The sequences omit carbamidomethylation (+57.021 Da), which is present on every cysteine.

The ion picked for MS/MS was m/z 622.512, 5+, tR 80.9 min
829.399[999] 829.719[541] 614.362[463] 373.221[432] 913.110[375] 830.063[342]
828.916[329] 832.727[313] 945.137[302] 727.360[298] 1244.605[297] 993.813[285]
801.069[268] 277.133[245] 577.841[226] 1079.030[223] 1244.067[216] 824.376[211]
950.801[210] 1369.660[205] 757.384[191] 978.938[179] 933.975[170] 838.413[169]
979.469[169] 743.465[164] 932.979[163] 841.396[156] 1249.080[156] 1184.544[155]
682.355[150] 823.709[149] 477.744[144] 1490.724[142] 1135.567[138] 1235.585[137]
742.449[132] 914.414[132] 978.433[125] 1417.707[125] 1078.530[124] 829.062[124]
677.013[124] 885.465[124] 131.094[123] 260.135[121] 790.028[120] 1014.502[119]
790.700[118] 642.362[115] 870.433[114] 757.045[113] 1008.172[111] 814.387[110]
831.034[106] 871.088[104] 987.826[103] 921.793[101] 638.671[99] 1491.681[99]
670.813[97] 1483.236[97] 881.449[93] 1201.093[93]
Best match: MQAHIQDLEEQLDEEEGARQKLQLEK
Est. probability: 99%
PTMs: none
Formula: C130H214N38O48S
Matched intensity: 49%
Protein match: Myosin-10 (MYH10, P35580)
Location: 948-973
Peak labels:
131.094 z1
260.135 z2
373.221 z3
614.362 z5
742.449 z6
577.841 z10^2
642.362 z11^2
828.916 z14^2
885.465 z15^2
1078.530 z18^2
757.045 z19^3
945.137 z24^3
987.826 z25^3
277.133 c2
841.396 c7
477.744 c8^2
670.813 c11^2
727.360 c12^2
978.433 c16^2
1184.544 c20^2
790.028 c20^3
832.727 c21^3
870.433 c22^3
913.110 c23^3
950.801 c24^3
993.813 c25^3
743.465 z6+H
757.384 z19^3 iso1
978.938 c16^2 iso1
1079.030 z18^2 iso1

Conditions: Biological source: Homo sapiens. Recorded for this sample: strain: HEK293T; material: Myc-BRD4 immunoprecipitate gel band; genotype: overexpression of Myc-BRD4. Digestion was done with trypsin. Fragmentation was carried out by ETD, with Orbitrap Fusion Lumos as the instrument.